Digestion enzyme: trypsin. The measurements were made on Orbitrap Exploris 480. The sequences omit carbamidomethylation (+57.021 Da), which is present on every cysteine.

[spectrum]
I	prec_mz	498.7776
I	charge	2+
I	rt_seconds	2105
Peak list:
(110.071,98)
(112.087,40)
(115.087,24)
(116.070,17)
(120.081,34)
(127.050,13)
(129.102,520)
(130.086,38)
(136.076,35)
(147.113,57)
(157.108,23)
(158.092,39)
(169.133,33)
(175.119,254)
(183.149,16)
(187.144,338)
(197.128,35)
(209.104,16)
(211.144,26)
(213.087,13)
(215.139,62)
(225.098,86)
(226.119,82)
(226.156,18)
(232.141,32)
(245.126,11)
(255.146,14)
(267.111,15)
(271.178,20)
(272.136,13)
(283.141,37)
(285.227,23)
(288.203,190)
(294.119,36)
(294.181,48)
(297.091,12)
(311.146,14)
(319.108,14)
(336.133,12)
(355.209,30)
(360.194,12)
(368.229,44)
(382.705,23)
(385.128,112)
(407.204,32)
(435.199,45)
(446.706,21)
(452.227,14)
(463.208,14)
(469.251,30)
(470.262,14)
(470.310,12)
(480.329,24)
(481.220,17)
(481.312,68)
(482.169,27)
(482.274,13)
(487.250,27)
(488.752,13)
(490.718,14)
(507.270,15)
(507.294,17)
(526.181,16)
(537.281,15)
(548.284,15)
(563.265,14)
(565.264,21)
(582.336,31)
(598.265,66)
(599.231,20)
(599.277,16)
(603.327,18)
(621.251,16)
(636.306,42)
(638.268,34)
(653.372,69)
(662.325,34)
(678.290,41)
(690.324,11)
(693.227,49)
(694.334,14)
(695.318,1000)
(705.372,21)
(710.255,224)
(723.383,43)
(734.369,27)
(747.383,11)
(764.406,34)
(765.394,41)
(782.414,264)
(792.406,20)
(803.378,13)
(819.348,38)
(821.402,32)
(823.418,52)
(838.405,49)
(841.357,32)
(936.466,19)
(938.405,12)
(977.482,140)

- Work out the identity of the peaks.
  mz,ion
147.113,y1+
355.209,y3+
469.251,y4+
582.336,y5+
653.372,y6+
782.414,y7+
215.139,b2+
129.102,y1-H2O+
130.086,y1-NH3+
452.227,y4-NH3+
764.406,y7-H2O+
765.394,y7-NH3+
382.705,y7-H2O++
197.128,b2-H2O+
187.144,a2+
110.071,immonium H

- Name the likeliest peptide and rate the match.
  1) TIEAINHAK: firm, 99%

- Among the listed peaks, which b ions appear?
  b2.

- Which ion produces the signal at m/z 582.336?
  It is y5+ at m/z 582.336: the last 5 residues (INHAK), charge 1+.